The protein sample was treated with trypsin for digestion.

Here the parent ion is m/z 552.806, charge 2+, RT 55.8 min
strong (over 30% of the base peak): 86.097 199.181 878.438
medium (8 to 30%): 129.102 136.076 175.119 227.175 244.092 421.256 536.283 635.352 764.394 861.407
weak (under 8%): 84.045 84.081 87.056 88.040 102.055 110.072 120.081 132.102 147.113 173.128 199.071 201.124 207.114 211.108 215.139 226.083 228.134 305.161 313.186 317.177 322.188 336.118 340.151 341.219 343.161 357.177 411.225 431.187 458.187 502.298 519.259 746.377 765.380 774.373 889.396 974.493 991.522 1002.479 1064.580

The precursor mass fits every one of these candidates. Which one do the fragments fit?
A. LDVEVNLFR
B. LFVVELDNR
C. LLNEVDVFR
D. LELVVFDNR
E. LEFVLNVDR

Candidate C: LLNEVDVFR. b and y ion matches: 3 for A, 2 for B, 10 for C, 2 for D and 2 for E.

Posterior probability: 99%
What each peak is:
ion	m/z
imm. E-H2O	84.045
imm. L/I	86.097
imm. N	87.056
imm. D	88.040
imm. E	102.055
imm. F	120.081
y1	175.119
a2	199.181
internal-NE-H2O	226.083
b2	227.175
internal-LN	228.134
internal-NE	244.092
y2-NH3	305.161
y2	322.188
b3	341.219
internal-NEV	343.161
internal-LNE	357.177
y3	421.256
internal-NEVD	458.187
y4-NH3	519.259
y4	536.283
y5	635.352
y6-H2O	746.377
y6	764.394
y7-NH3	861.407
y7	878.438
y8-NH3	974.493
y8	991.522